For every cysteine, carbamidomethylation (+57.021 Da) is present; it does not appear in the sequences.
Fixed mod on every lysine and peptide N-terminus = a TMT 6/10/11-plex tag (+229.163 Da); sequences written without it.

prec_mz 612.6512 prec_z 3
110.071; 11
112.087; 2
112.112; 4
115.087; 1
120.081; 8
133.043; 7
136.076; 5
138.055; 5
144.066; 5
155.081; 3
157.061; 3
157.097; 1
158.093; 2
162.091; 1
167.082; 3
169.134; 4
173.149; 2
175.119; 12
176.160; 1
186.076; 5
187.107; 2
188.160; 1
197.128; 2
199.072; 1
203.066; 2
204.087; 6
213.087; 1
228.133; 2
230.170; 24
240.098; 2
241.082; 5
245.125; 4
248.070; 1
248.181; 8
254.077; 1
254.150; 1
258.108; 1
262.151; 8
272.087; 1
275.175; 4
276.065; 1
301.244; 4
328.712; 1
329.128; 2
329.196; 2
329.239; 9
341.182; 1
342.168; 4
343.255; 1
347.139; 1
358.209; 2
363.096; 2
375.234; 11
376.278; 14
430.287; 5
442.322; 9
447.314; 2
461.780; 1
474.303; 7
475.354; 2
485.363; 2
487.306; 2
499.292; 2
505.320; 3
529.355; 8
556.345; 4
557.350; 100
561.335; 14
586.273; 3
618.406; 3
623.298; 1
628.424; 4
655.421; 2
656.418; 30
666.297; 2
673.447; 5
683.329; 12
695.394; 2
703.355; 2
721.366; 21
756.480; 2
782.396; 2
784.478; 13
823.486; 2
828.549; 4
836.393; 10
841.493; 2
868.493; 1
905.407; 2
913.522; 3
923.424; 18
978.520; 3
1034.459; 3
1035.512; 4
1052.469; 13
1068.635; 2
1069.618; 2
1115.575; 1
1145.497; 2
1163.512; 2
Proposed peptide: VLDVQESDCSVLSR
Confidence: near certain
Modified residues: only the fixed ones; Theoretical neutral mass: 1834.9298 Da; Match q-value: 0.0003; Protein: Histidine-rich glycoprotein (HRG, P04196); Residues: 70-83; Organism: Homo sapiens; Observed mass: 1834.932 Da; Stretches of unproven order: none
Fragment matches: 557.350 -> b3, 656.418 -> b4, 230.170 -> cleaved tag, 721.366 -> y6, 923.424 -> y8, 561.335 -> y5, 784.478 -> b5, 1052.469 -> y9, 175.119 -> y1, 375.234 -> y3, 836.393 -> y7, 329.239 -> b1, 442.322 -> b2, 529.355 -> a3, 262.151 -> y2, 474.303 -> y4, 133.043 -> imm(C(cam)), 301.244 -> a1, 628.424 -> a4, 245.125 -> y2-NH3, 1034.459 -> y9-H2O, 913.522 -> b6, 703.355 -> y6-H2O, 358.209 -> y3-NH3, 905.407 -> y8-H2O, 228.133 -> internal VQ, 187.107 -> internal SV, 112.087 -> imm(R-NH3), 158.093 -> y1-NH3, 756.480 -> a5, 363.096 -> internal SDC, 329.128 -> internal CSV-H2O, 240.098 -> internal QE-H2O, 203.066 -> internal SD, 258.108 -> internal QE, 248.070 -> internal CS, 347.139 -> internal CSV, 276.065 -> internal DC, 1115.575 -> b8

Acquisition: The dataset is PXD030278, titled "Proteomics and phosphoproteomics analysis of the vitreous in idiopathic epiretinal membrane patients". Sample source (organism): Homo sapiens. Conditions of this sample: material: vitreous humor. Digestion: trypsin. The instrument in this experiment was Orbitrap Exploris 480; ions were fragmented by HCD.